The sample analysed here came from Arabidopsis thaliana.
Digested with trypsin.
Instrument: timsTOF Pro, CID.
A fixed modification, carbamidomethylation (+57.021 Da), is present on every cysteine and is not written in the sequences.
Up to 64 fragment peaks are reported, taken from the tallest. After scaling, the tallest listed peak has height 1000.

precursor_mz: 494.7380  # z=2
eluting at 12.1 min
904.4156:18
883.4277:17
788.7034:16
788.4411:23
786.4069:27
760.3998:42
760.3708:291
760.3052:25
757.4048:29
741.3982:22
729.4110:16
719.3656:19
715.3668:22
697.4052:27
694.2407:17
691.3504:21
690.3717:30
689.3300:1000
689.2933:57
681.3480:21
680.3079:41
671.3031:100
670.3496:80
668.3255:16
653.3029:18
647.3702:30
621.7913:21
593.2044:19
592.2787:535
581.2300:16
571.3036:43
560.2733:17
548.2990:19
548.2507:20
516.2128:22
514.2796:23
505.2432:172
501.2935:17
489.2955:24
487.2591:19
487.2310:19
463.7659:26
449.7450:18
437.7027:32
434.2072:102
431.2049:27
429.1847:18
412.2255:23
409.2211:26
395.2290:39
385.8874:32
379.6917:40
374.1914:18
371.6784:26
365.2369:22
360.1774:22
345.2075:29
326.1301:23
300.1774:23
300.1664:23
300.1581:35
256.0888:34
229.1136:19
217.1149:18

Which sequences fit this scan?
DIAPSAGSDR (0.99)

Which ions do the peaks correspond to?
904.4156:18 n/a
883.4277:17 n/a
788.7034:16 n/a
788.4411:23 n/a
786.4069:27 n/a
760.3998:42 n/a
760.3708:291 y8
760.3052:25 n/a
757.4048:29 n/a
741.3982:22 n/a
729.4110:16 n/a
719.3656:19 n/a
715.3668:22 n/a
697.4052:27 n/a
694.2407:17 n/a
691.3504:21 n/a
690.3717:30 n/a
689.3300:1000 y7
689.2933:57 n/a
681.3480:21 n/a
680.3079:41 n/a
671.3031:100 n/a
670.3496:80 n/a
668.3255:16 n/a
653.3029:18 n/a
647.3702:30 n/a
621.7913:21 n/a
593.2044:19 n/a
592.2787:535 y6
581.2300:16 n/a
571.3036:43 n/a
560.2733:17 n/a
548.2990:19 n/a
548.2507:20 n/a
516.2128:22 n/a
514.2796:23 n/a
505.2432:172 y5
501.2935:17 n/a
489.2955:24 n/a
487.2591:19 n/a
487.2310:19 y5-H2O
463.7659:26 n/a
449.7450:18 n/a
437.7027:32 n/a
434.2072:102 y4
431.2049:27 n/a
429.1847:18 n/a
412.2255:23 n/a
409.2211:26 n/a
395.2290:39 n/a
385.8874:32 n/a
379.6917:40 n/a
374.1914:18 n/a
371.6784:26 y8-H2O++
365.2369:22 n/a
360.1774:22 n/a
345.2075:29 n/a
326.1301:23 n/a
300.1774:23 n/a
300.1664:23 n/a
300.1581:35 b3
256.0888:34 n/a
229.1136:19 n/a
217.1149:18 n/a

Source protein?
Glycine-rich RNA-binding protein RZ1C (RZ1C, Q8RWN5), residues 252 to 261 (shared; other genes: 2).